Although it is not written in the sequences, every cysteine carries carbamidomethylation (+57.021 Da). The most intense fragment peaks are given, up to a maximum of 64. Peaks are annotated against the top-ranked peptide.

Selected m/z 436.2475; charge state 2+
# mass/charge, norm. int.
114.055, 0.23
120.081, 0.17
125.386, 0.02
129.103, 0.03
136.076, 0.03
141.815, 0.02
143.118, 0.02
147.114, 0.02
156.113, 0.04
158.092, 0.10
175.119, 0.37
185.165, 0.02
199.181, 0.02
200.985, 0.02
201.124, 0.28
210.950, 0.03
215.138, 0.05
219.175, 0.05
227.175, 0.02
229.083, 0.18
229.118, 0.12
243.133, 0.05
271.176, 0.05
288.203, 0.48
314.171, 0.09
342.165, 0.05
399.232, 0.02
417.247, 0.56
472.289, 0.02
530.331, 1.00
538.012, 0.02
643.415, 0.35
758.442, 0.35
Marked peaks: 175.12 = y(1) +R; 288.20 = y(2) +L; 417.25 = y(3) +E; 530.33 = y(4) +L; 643.42 = y(5) +L; 758.44 = y(6) +D; 114.06 = b(1) +[+42.0106]-A; 229.08 = b(2) +D; 342.17 = b(3) +L; 158.09 = y(1)-NH3; 271.18 = y(2)-NH3; 399.23 = y(3)-H2O; 314.17 = a(3); 199.18 = internal-LL-CO; 201.12 = internal-DL-CO; 215.14 = internal-LE-CO; 227.18 = internal-LL; 229.12 = internal-DL; 243.13 = internal-LE
ID: [+42.0106]-ADLLELR
Conf.: 0.99
Also possible: n/a
PTMs: acetylation on the N-terminus
Molecular formula: C38H66N10O13
Mass error: -0.7 ppm
Intensity explained: 90%
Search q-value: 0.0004
Measured neutral mass: 870.480 Da
Order taken from the database: none

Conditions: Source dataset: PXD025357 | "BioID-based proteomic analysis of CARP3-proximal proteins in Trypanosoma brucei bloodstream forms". The sample was sourced from Trypanosoma brucei. Sample conditions: material: cells; time: bloodstream form. The sample was digested using trypsin. Data were collected on Q Exactive. The software merged each recognised isotope cluster into one peak at charge 1.